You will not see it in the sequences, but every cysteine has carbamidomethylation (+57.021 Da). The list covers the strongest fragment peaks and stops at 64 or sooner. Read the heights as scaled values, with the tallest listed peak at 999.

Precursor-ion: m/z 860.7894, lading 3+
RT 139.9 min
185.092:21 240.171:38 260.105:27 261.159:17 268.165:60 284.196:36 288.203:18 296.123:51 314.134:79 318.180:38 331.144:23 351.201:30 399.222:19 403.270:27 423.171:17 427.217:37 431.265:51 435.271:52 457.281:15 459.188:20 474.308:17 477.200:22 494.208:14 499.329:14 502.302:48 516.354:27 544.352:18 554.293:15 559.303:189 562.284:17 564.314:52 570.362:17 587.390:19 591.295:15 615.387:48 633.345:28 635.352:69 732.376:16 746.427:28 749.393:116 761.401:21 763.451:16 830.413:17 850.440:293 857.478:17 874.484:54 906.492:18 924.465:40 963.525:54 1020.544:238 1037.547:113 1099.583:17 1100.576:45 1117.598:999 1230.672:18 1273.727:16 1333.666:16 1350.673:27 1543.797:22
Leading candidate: LGLFLAMQYPSEIPGITNAEFIR
Certainty: confident, 99%
Calculated mass: 2579.3458 Da; Precursor mass error: +0.2 ppm; Cleavages seen: 17 of 22; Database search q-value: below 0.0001; Order taken from the database: L1-L3, P10-E12, I22-R23
Annotation: 1117.598 -> y_10 | 850.440 -> y_7 | 1020.544 -> y_9 | 559.303 -> y_10^2 | 749.393 -> y_6 | 1037.547 -> b_9 | 314.134 -> internal PSE | 635.352 -> y_5 | 268.165 -> internal IPG | 874.484 -> b_8 | 963.525 -> y_8 | 435.271 -> y_3 | 564.314 -> y_4 | 296.123 -> internal PSE-H2O | 431.265 -> b_4 | 615.387 -> b_6 | 1100.576 -> y_10-NH3 | 318.180 -> y_5^2 | 427.217 -> internal PSEI | 284.196 -> b_3 | 746.427 -> b_7 | 260.105 -> internal MQ | 1350.673 -> b_12 | 516.354 -> a_5 | 403.270 -> a_4 | 331.144 -> internal AMQ | 477.200 -> internal YPSE | 1543.797 -> y_14 | 185.092 -> internal PS | 587.390 -> a_6 | 288.203 -> y_2 | 544.352 -> b_5 | 1230.672 -> y_11 | 423.171 -> internal MQY | 1099.583 -> y_10-H2O | 261.159 -> internal LF | 554.293 -> internal PGITNA | 494.208 -> internal AMQY

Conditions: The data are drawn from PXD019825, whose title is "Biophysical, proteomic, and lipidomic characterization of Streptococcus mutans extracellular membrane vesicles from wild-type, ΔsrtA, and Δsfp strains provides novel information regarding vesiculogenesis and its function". The sample was prepared from Streptococcus mutans serotype C. Sample details: material: cytoplasmic membrane; medium: Terleckyj defined medium; genotype: sfp deletion. Digestion: trypsin. Analysis was carried out on Q Exactive HF.